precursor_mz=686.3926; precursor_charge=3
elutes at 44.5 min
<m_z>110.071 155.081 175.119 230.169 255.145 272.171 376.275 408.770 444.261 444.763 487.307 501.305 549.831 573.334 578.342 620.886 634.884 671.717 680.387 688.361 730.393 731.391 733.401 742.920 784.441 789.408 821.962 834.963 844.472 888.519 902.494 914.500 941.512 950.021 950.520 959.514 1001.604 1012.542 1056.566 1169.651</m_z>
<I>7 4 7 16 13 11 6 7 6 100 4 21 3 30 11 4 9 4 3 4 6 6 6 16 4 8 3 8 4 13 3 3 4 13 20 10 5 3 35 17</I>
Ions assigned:
155.081: internal PG
175.119: y1
230.169: cleaved tag
255.145: y2-NH3
272.171: y2
444.763: b4(2+)
487.307: internal EK[+229.1629]
501.305: b5(2+)
549.831: b6(2+)
573.334: y5
578.342: b7(2+)
634.884: b8(2+)
680.387: precursor-H2O(3+)
688.361: y6
742.920: b10(2+)
784.441: b11-H2O(2+)
789.408: y7
834.963: b12-H2O(2+)
888.519: b4
902.494: y8
941.512: y9-H2O
959.514: y9
1001.604: b5
1056.566: y10
1169.651: y11
Call: [+229.1629]-GEK[+229.1629]DIPGLTDTTVPR (confidence 99%)
Modifications: a TMT 6/10/11-plex tag on the N-terminus and a TMT 6/10/11-plex tag on K3
Elemental formula: C84[13C]8H155N21[15N]2O29
Calculated monoisotopic mass: 2056.1570 Da
Share of listed intensity explained: 78%
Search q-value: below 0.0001
Source protein: Small ribosomal subunit protein eS6 (Rps6, P62754)
Precursor neutral mass: 2056.156 Da
Stretches of unproven order: G1-D4, T11-V13

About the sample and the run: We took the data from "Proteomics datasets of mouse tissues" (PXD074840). Source species: Mus musculus. The peptides result from digestion with trypsin. Data were collected with HCD fragmentation on Orbitrap Exploris 240.